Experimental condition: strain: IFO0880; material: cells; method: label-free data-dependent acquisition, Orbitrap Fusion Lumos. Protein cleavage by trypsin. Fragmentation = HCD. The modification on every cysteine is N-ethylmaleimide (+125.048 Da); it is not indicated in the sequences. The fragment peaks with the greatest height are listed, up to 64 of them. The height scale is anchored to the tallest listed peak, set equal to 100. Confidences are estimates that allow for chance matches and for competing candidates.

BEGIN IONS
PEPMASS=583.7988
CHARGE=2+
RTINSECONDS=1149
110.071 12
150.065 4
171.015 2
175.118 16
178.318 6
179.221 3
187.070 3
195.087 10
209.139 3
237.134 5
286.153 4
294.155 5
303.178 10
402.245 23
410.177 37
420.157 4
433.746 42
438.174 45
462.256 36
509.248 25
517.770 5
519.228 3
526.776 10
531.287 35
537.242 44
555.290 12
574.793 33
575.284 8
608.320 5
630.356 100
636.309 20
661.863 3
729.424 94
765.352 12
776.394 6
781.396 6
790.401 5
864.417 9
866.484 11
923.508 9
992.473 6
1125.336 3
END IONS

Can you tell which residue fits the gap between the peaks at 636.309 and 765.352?
Gap 129.043: glutamate (E), residue mass 129.043.

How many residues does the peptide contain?
Peptide length = 11 residues.

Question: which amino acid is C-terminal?
That is arginine (R).

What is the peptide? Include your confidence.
{"GGEGHVVEVQR": "99%"}

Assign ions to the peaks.
imm(H): 110.071
y1+: 175.118
int(GE): 187.070
int(GH): 195.087
int(HV-CO): 209.139
int(HV): 237.134
y2-NH3+: 286.153
int(GHV): 294.155
y2+: 303.178
y3+: 402.245
a5+: 410.177
b5-H2O+: 420.157
y7++: 433.746
b5+: 438.174
y8++: 462.256
a6+: 509.248
y9-H2O++: 517.770
b6-H2O+: 519.228
y9++: 526.776
y4+: 531.287
b6+: 537.242
y10++: 555.290
parent-H2O++: 574.793
parent-NH3++: 575.284
y5+: 630.356
b7+: 636.309
y6+: 729.424
b8+: 765.352
b9+: 864.417
y7+: 866.484
y8+: 923.508
b10+: 992.473

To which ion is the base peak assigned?
Assignment for m/z 630.356: y5+, i.e. the last 5 residues (VEVQR), charge 1+.

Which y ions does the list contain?
y1, y2, y3, y4, y5, y6, y7, y8, y9 and y10.

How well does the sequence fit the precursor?
The deviation from the calculated m/z of 583.7993 is -0.8 ppm.

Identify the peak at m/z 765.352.
For m/z 765.352, the assignment is b8+: the first 8 residues (GGEGHVVE), charge 1+.